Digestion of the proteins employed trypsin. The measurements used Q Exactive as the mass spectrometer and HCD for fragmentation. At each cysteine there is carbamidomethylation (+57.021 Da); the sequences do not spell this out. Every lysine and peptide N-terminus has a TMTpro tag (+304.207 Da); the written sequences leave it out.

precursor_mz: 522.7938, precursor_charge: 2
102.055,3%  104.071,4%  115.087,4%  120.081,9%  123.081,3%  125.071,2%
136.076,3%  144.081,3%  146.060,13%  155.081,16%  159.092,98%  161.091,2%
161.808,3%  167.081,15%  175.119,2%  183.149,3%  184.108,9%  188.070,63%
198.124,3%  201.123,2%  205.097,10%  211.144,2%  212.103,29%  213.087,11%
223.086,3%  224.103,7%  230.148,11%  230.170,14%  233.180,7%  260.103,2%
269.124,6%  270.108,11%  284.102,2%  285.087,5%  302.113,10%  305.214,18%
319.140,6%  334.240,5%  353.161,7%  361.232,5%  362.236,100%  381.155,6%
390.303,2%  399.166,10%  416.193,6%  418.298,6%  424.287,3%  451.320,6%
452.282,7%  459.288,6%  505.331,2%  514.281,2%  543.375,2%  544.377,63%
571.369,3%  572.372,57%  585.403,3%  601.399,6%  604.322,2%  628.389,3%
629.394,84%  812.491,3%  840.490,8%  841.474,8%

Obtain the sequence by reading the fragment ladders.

The precursor, m/z 522.7938 with charge state 2+, has neutral mass 1043.573 Da.

y series, reading in from the C-terminus, initial value water plus a proton (19.018):
y1 205.097: +186.079 = W
y2 319.140: +114.043 = N
y3 416.193: +97.053 = P
The whole peptide (MH+) lies 628.39 above the last y ion, matching an unassigned stretch

Reading from the N-terminal end, the b series starts at a proton (1.007):
b1 362.236: +361.229 = G with the terminal +304.21
b2 459.288: +97.052 = P
b3 572.372: +113.084 = L/I
b4 629.394: +57.022 = G
b6 840.490: +211.096 = a gap that could be N + P
Mass difference, last b ion to MH+ minus H2O: 186.08 = W

Record: peptide GPLGPNW, matched; mass 1043.572 Da, calculated. Note that the steps do not separate L from I.

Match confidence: 0.98
Explained peaks:
m/z 155.081: internal-GP
m/z 159.092: imm. W
m/z 183.149: internal-PL-CO
m/z 184.108: internal-PN-CO
m/z 205.097: y1+
m/z 211.144: internal-PL
m/z 212.103: internal-PN
m/z 269.124: internal-GPN
m/z 302.113: y2-NH3+
m/z 305.214: tag ion
m/z 319.140: y2+
m/z 334.240: a1+
m/z 362.236: b1+
m/z 399.166: y3-NH3+
m/z 416.193: y3+
m/z 459.288: b2+
m/z 514.281: p-NH3++
m/z 544.377: a3+
m/z 572.372: b3+
m/z 601.399: a4+
m/z 629.394: b4+
m/z 812.491: a6+
m/z 840.490: b6+